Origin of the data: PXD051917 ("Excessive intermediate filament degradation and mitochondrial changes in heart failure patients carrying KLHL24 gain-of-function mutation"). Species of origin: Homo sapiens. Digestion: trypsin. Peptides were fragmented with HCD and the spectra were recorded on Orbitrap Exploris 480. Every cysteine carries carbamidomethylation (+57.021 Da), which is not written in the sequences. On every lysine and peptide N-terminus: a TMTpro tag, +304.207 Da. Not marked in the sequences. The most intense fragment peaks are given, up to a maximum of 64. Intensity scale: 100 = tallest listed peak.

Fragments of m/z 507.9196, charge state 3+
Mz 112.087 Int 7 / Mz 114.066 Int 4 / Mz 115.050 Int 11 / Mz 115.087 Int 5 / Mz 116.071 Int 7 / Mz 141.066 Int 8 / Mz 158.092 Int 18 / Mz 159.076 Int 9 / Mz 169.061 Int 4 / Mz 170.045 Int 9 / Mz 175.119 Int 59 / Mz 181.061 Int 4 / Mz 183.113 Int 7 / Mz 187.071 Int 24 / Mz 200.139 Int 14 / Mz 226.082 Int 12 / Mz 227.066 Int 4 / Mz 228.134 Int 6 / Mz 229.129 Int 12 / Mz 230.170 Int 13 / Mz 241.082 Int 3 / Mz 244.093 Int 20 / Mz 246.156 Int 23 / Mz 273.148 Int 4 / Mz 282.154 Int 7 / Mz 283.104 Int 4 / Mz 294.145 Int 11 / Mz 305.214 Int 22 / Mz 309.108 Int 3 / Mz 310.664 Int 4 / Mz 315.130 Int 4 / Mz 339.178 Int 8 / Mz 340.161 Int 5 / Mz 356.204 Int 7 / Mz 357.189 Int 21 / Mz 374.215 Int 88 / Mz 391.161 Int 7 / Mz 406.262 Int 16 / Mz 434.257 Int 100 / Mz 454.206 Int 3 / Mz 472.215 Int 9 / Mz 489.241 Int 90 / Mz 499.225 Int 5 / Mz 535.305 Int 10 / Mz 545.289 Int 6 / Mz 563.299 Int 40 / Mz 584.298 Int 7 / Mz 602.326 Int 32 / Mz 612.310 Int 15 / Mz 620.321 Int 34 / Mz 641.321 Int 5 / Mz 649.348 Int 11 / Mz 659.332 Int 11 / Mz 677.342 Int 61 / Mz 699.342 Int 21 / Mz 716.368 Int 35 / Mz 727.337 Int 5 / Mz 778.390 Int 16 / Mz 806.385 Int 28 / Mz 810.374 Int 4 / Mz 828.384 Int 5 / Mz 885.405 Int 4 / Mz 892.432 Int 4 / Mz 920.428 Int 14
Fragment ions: 112.087 immonium R-NH3 | 115.050 internal GG | 158.092 y1-NH3 | 159.076 internal EG-CO | 169.061 internal EG-H2O | 175.119 y1 | 187.071 internal EG | 200.139 internal NL-CO | 226.082 internal EN-H2O | 228.134 internal NL | 229.129 y2-NH3 | 244.093 internal EN | 246.156 y2 | 305.214 intact tag | 315.130 internal DQA | 356.204 y3-H2O | 357.189 y3-NH3 | 374.215 y3 | 406.262 a1 | 434.257 b1 | 472.215 y4-NH3 | 489.241 y4 | 535.305 a2 | 545.289 b2-H2O | 563.299 b2 | 602.326 y5 | 620.321 b3 | 649.348 a4 | 659.332 b4-H2O | 677.342 b4 | 699.342 y6-NH3 | 716.368 y6 | 778.390 a5 | 806.385 b5 | 828.384 y7-NH3 | 885.405 y8-NH3 | 892.432 a6 | 920.428 b6
Proposed sequence: EEGGENLDQAR
Posterior probability: 99%
Mods: only the fixed ones; Error: -1.4 ppm; Bonds covered: 10 of 10; From protein: Annexin A6 (ANXA6, P08133); Precursor neutral mass: 1520.737 Da